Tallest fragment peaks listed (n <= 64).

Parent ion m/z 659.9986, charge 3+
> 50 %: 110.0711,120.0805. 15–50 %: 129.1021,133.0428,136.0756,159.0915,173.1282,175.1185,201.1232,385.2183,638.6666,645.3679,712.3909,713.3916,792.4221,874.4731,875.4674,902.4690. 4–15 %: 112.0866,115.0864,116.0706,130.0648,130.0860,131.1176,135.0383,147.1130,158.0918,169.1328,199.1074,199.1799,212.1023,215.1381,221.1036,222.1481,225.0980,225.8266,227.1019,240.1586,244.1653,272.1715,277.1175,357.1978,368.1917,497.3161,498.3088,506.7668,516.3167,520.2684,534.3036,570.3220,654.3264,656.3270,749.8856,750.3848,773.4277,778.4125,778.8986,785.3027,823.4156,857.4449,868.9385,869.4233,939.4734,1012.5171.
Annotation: 175.1185 [y1+], 516.3167 [y4+], 792.4221 [y6+], 385.2183 [b3+], 645.3679 [b5+], 773.4277 [b6+], 902.4690 [b7+], 520.2684 [b8++], 158.0918 [y1-NH3+], 1012.5171 [y8-CH4SO+], 368.1917 [b3-NH3+], 874.4731 [a7+], 638.6666 [prec-CH4SO+++], 654.3264 [prec-NH3+++], 110.0711 [imm(H)], 112.0866 [imm(R-NH3)], 120.0805 [imm(F)]
Candidates:
#1 RLDLFQEHM(+15.99)FEVLER, 99%
Molecular formula: C88H136N24O26S
Calculated mass: 1976.9778 Da
Precursor mass error: -2.0 ppm
Bond coverage: 8 of 14
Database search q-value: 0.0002

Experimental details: Sample from Homo sapiens. The enzyme used for digestion was trypsin. MS2 spectra: HCD, acquired on Q Exactive.